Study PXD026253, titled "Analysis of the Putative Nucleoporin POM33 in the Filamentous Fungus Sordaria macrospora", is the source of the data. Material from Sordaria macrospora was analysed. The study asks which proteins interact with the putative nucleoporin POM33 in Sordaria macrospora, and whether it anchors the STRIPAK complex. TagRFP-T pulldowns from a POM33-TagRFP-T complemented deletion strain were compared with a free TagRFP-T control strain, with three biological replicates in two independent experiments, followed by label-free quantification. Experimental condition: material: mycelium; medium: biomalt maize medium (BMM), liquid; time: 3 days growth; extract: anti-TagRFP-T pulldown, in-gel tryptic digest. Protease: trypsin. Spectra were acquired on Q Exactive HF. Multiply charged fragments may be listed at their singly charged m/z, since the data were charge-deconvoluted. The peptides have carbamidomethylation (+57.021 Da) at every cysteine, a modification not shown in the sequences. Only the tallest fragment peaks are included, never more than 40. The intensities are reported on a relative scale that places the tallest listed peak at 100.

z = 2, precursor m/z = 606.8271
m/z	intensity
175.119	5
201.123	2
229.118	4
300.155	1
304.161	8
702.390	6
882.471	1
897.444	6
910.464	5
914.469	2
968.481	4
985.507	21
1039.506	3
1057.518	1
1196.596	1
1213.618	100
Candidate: AFGAHAGNLNLK
P(correct): 60%
Assignments: no assignments